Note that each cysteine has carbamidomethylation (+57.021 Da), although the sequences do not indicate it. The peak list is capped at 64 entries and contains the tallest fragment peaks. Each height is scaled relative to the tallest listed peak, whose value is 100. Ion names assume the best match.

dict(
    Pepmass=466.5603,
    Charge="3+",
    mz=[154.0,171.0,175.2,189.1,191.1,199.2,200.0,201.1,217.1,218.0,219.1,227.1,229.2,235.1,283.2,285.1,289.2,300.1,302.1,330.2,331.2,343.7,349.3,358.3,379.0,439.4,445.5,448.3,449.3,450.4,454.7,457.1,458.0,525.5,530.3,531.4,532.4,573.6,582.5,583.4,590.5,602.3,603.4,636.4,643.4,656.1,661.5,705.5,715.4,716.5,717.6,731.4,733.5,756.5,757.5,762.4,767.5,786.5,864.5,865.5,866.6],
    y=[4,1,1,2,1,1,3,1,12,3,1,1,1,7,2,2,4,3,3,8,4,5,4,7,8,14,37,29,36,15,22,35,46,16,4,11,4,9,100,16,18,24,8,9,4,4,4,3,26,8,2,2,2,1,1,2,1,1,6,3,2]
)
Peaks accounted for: 636.4 [y6] | 864.5 [y8 +PM] | 525.5 [y10 2+ +GK] | 582.5 [y11 2+ +N] | 656.1 [y12 2+ +M[+15.9949]] | 235.1 [b2 +SM[+15.9949]] | 349.3 [b3 +N] | 762.4 [b7] | 573.6 [y11-H2O 2+] | 217.1 [b2-H2O] | 865.5 [y8 iso1]
Peptide call: SM[+15.9949]NGKPMGGSFLR, near certain, 99%
PTMs: oxidation on M2
Elemental formula: C58H96N18O18S2
Calculated monoisotopic mass: 1396.6591 Da
Precursor error: -0.1 ppm
Share of listed intensity explained: 28%
Bonds covered: 5 of 12
Observed mass: 1396.659 Da

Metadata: Sample from Arabidopsis thaliana. Cleaved with trypsin. The data come from LTQ Orbitrap Velos. Fragments were measured at unit resolution, so match them within 0.5 m/z.